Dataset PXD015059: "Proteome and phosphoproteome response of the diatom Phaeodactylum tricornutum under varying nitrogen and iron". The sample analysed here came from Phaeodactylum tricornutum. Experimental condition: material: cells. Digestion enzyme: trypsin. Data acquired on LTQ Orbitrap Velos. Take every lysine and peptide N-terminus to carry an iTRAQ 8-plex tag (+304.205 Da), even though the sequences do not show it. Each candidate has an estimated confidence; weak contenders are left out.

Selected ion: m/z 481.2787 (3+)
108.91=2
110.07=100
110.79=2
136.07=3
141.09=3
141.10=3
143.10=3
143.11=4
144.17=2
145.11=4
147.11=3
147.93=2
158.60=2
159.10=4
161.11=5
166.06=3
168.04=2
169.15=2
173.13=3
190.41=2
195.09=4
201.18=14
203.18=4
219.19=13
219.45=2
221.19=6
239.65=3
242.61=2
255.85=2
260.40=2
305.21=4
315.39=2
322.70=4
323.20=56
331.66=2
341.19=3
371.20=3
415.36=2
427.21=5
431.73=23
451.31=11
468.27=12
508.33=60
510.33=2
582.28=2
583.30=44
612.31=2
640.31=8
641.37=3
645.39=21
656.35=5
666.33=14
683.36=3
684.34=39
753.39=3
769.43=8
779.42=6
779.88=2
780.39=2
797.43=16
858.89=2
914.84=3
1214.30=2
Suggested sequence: YDTIHGK (99%)
Mods: only the fixed ones
Formula: C51[13C]14H104N16[15N]2O18
Error: -3.0 ppm
Explained intensity: 69%
Bond coverage: 6 of 6
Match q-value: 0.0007
Species: Phaeodactylum tricornutum
Precursor neutral mass: 1440.814 Da
Residues the ladder does not order: none
Identified fragments:
- 110.07: imm(H)
- 136.07: imm(Y)
- 195.09: HG internal
- 305.21: intact tag
- 323.20: y3++
- 451.31: y1+
- 468.27: b1+
- 508.33: y2+
- 583.30: b2+
- 645.39: y3+
- 656.35: a3+
- 666.33: b3-H2O+
- 684.34: b3+
- 769.43: a4+
- 779.42: b4-H2O+
- 797.43: b4+